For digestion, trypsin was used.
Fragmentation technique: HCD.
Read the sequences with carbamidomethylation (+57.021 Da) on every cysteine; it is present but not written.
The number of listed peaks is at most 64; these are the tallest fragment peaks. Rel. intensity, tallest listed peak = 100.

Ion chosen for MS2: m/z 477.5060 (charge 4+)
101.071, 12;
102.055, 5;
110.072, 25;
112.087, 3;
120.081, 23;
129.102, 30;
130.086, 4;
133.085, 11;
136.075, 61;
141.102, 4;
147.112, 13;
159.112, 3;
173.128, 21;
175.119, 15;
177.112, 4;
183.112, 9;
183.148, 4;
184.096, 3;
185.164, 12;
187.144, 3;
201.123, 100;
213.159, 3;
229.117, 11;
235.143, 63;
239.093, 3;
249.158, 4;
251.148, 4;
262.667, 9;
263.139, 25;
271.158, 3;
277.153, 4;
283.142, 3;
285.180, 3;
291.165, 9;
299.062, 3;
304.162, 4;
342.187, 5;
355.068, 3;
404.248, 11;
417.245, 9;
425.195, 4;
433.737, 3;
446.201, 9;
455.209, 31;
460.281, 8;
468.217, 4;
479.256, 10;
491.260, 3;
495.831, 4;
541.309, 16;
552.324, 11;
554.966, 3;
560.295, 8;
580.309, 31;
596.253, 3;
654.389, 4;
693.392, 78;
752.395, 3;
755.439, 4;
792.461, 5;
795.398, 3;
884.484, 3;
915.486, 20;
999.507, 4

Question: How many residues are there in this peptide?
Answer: It has 17 residues.

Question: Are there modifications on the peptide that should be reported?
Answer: Yes, it has deamidation on N9.

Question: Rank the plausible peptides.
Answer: DLGQRPLQN[Deamidated]ETLHLGSK
Match probability: 0.90
Alternative assignments: none

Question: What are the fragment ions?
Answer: 201.123 (a2), 129.102 (y1-H2O), 110.072 (imm H), 541.309 (y5), 147.112 (y1), 101.071 (imm Q), 229.117 (b2), 404.248 (y4), 291.165 (y3), 560.295 (y15+++), 342.187 (internal GQR), 102.055 (imm E), 755.439 (y7), 654.389 (y6), 999.507 (y9), 130.086 (y1-NH3), 491.260 (y9-H2O++), 271.158 (y5++), 433.737 (y8-H2O++), 112.087 (imm R-NH3), 884.484 (y8)

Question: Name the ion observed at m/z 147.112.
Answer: The ion observed at m/z 147.112 is y1. It represents the last residue (K), charge 1+.

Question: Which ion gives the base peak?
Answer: Peak m/z 201.123 -> a2: the first 2 residues (DL), charge 1+, minus CO.